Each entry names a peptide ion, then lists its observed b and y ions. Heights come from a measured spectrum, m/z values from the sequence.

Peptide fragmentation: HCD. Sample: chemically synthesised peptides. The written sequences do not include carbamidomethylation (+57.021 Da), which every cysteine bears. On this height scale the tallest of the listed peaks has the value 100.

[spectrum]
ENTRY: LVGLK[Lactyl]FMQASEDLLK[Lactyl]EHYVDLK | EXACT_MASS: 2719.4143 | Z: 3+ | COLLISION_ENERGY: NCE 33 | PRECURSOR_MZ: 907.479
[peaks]
147.113 = 38 <y(1)>
213.160 = 55 <b(2)>
260.197 = 100 <y(2)>
270.181 = 94 <b(3)>
319.181 = 1 <y(5)++>
375.224 = 35 <y(3)>
383.265 = 10 <b(4)>
474.292 = 21 <y(4)>
552.290 = 1 <y(8)++>
583.381 = 10 <b(5)>
608.832 = 3 <y(9)++>
637.356 = 30 <y(5)>
665.374 = 5 <y(10)++>
722.888 = 4 <y(11)++>
730.450 = 6 <b(6)>
774.414 = 53 <y(6)>
787.409 = 3 <y(12)++>
830.925 = 15 <y(13)++>
861.490 = 3 <b(7)>
866.444 = 21 <y(14)++>
903.457 = 50 <y(7)>
930.473 = 11 <y(15)++>
989.549 = 3 <b(8)>
995.993 = 24 <y(16)++>
1060.586 = 2 <b(9)>
1069.527 = 26 <y(17)++>
1103.573 = 65 <y(8)>
1169.585 = 9 <y(18)++>
1216.657 = 42 <y(9)>
1226.127 = 1 <y(19)++>
1254.638 = 8 <y(20)++>
1329.741 = 25 <y(10)>
1391.688 = 4 <b(12)>
1444.768 = 24 <y(11)>
1573.811 = 13 <y(12)>
1660.843 = 32 <y(13)>
1731.880 = 27 <y(14)>
1859.938 = 5 <y(15)>
1990.979 = 5 <y(16)>

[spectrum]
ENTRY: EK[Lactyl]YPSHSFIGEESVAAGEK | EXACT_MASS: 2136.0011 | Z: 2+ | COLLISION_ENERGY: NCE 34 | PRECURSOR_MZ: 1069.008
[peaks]
147.113 = 43 <y(1)>
276.155 = 22 <y(2)>
330.166 = 100 <b(2)>
333.177 = 97 <y(3)>
404.214 = 66 <y(4)>
475.251 = 62 <y(5)>
493.229 = 28 <b(3)>
814.373 = 33 <b(6)>
822.897 = 55 <y(16)++>
976.458 = 83 <y(10)>
1089.542 = 44 <y(11)>
1161.557 = 20 <b(9)>
1236.611 = 29 <y(12)>
1323.643 = 56 <y(13)>
1460.702 = 23 <y(14)>
1644.786 = 28 <y(16)>

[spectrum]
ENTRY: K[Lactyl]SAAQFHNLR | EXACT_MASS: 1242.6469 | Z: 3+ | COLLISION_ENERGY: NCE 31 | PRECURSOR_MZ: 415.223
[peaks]
175.119 = 100 <y(1)>
288.155 = 1 <b(2)>
288.203 = 93 <y(2)>
343.690 = 1 <y(5)++>
359.193 = 2 <b(3)>
402.246 = 4 <y(3)>
407.720 = 2 <y(6)++>
443.238 = 5 <y(7)++>
478.757 = 1 <y(8)++>
522.273 = 4 <y(9)++>
539.305 = 4 <y(4)>
686.373 = 5 <y(5)>
705.357 = 1 <b(6)>
814.432 = 1 <y(6)>
885.469 = 2 <y(7)>

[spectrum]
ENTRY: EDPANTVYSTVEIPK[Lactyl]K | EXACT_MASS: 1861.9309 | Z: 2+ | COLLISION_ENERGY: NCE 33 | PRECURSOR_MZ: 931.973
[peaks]
147.113 = 5 <y(1)>
245.077 = 5 <b(2)>
342.130 = 2 <b(3)>
347.229 = 8 <y(2)>
413.167 = 2 <b(4)>
444.282 = 100 <y(3)>
527.210 = 2 <b(5)>
557.366 = 11 <y(4)>
628.257 = 4 <b(6)>
686.408 = 5 <y(5)>
727.326 = 4 <b(7)>
785.477 = 3 <y(6)>
809.938 = 2 <y(14)++>
886.524 = 4 <y(7)>
890.389 = 2 <b(8)>
973.556 = 12 <y(8)>
1078.469 = 1 <b(10)>
1136.620 = 25 <y(9)>
1235.688 = 8 <y(10)>
1336.736 = 6 <y(11)>
1450.779 = 4 <y(12)>
1521.816 = 1 <y(13)>

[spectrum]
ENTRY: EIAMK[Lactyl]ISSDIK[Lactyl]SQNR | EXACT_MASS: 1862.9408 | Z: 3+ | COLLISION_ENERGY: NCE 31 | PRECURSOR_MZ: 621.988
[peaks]
175.119 = 100 <y(1)>
243.134 = 24 <b(2)>
252.630 = 4 <y(4)++>
289.162 = 12 <y(2)>
314.171 = 11 <b(3)>
323.167 = 9 <b(5)++>
352.688 = 3 <y(5)++>
379.709 = 3 <b(6)++>
409.230 = 9 <y(6)++>
417.220 = 2 <y(3)>
504.252 = 67 <y(4)>
510.259 = 8 <y(8)++>
524.255 = 7 <b(9)++>
645.328 = 6 <b(5)>
680.855 = 4 <b(11)++>
704.369 = 23 <y(5)>
724.371 = 6 <b(12)++>
758.412 = 10 <b(6)>
817.453 = 11 <y(6)>
932.476 = 12 <b(8)>
932.480 = 12 <y(7)>
1019.512 = 16 <y(8)>
1106.544 = 8 <y(9)>
1219.628 = 3 <y(10)>

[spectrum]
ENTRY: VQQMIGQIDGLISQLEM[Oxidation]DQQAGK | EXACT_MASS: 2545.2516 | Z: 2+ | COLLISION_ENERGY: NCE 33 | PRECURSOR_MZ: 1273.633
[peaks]
147.113 = 35 <y(1)>
228.134 = 59 <b(2)>
356.193 = 100 <b(3)>
487.233 = 26 <b(4)>
531.289 = 25 <y(5)>
646.315 = 31 <y(6)>
1250.568 = 24 <y(11)>
1533.758 = 21 <y(14)>